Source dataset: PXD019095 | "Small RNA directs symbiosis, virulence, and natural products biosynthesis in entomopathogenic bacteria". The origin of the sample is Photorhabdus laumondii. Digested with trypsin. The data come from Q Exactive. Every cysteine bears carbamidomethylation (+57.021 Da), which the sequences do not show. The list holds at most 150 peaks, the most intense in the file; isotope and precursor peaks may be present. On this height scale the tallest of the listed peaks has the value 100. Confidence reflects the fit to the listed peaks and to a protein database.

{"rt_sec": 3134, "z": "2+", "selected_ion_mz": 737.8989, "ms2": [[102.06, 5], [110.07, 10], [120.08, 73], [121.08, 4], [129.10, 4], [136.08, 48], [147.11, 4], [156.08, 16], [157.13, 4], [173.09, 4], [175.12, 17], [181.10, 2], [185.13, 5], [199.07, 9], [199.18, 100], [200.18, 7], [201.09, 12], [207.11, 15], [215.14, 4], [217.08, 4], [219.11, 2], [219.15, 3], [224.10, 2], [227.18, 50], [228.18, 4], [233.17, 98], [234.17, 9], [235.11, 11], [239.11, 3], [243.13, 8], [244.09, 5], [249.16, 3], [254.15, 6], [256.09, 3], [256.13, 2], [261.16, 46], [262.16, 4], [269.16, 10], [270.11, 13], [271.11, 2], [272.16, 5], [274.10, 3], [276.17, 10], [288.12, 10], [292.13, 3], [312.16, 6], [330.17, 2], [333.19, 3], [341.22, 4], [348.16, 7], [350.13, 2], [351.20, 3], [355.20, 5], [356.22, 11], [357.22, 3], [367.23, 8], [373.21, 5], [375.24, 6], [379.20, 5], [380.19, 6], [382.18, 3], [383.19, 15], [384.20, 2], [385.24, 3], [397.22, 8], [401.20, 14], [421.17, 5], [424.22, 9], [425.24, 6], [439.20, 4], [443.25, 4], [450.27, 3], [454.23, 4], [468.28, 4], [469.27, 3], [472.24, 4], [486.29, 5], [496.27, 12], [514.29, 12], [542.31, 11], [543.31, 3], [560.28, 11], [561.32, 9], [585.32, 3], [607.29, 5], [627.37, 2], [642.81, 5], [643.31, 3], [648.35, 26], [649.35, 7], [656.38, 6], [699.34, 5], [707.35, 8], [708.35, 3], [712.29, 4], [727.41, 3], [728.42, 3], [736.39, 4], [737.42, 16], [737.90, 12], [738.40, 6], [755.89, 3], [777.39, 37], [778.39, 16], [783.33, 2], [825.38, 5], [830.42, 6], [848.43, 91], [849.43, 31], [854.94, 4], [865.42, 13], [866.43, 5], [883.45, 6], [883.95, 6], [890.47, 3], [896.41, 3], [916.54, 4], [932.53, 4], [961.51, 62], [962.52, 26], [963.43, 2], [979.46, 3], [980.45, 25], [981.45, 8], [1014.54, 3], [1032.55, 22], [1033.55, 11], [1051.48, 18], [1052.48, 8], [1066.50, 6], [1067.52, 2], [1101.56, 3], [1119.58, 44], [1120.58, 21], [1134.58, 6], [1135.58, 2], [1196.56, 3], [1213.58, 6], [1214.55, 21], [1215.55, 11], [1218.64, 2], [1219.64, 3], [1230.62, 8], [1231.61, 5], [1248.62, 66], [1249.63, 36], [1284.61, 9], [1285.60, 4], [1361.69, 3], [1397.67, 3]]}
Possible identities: {"LIESAIAESWVTR": "firm"}
Modified residues: none
Chemical formula: C66H107N17O21
Intensity explained: 54%
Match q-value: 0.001
From protein: Hemin-degrading factor (GPY51_01925, A0A6L9JJ53)
Neutral mass: 1473.783 Da
Order not shown by the fragments: none
Identified fragments: 102.06 imm E | 157.13 internal-AI-CO | 173.09 internal-AE-CO | 175.12 y1 | 185.13 internal-AI | 199.07 internal-ES-H2O | 199.18 a2 | 200.18 a2 M+1 | 201.09 internal-AE | 215.14 internal-IE-CO | 217.08 internal-ES | 227.18 b2 | 228.18 b2 M+1 | 243.13 internal-IE | 254.15 internal-SAI-H2O | 270.11 internal-ESA-H2O | 271.11 internal-ESA-H2O M+1 | 272.16 internal-SAI | 276.17 y2 | 288.12 internal-ESA | 312.16 internal-IES-H2O | 330.17 internal-IES | 356.22 b3 | 357.22 y3-H2O | 375.24 y3 | 380.19 y6-H2O++ | 401.20 internal-IESA | 425.24 b4-H2O | 443.25 b4 | 486.29 a5 | 496.27 b5-H2O | 514.29 b5 | 543.31 y4-H2O | 561.32 y4 | 627.37 b6 | 648.35 y5 | 649.35 y5 M+1 | 737.90 precursor++ | 738.40 precursor++ M+1 | 777.39 y6 | 778.39 y6 M+1 | 830.42 y7-H2O | 848.43 y7 | 849.43 y7 M+1 | 961.51 y8 | 962.52 y8 M+1 | 1014.54 y9-H2O | 1032.55 y9 | 1033.55 y9 M+1 | 1119.58 y10 | 1120.58 y10 M+1 | 1230.62 y11-H2O | 1231.61 y11-H2O M+1 | 1248.62 y11 | 1249.63 y11 M+1